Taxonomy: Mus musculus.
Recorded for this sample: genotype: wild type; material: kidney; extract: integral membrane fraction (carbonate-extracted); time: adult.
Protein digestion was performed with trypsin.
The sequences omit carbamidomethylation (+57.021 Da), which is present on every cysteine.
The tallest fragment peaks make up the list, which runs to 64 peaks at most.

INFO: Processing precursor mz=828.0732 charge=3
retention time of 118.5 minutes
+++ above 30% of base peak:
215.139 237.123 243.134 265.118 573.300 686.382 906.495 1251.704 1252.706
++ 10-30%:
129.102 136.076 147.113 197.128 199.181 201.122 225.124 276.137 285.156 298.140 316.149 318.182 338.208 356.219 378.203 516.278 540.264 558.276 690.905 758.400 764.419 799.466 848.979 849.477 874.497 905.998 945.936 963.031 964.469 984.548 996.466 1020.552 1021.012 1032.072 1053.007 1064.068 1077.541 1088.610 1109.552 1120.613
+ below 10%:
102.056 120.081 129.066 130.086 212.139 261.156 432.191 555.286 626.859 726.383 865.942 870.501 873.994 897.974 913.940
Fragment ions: 129.102 [y1-H2O+], 130.086 [y1-NH3+], 136.076 [imm. Y], 147.113 [y1+], 237.123 [a2+], 265.118 [b2+], 378.203 [b3+], 726.383 [y6+], 913.940 [y15-CH4SO++], 945.936 [y15++], 964.469 [y16-CH4SO++], 996.466 [y16++], 1021.012 [y17-CH4SO++], 1053.007 [y17++], 1109.552 [y18++]
Interpretation: TYIITCQYDVLRDDGLM[Oxidation]YVK
Certainty: fairly confident, 90%
Mods: oxidation on M17
Formula: C110H172N26O35S2
Share of listed intensity explained: 29%
Taxon: Mus musculus
Observed mass: 2481.198 Da
Order not fixed by the main ion series: T1-Y2, C6-D14, G15-V19
Probably mixed in: EILSDINGIM[Oxidation]KPGLNAILGPTGGGK, 3+, precursor 827.78. Ions: 243.134 [b2+], 261.156 [y3+], 356.219 [b3+], 516.278 [y6+], 558.276 [b5+], 573.300 [y7+], 686.382 [y8+], 799.466 [y9+], 870.501 [y10+], 984.548 [y11+], 1251.704 [y14+]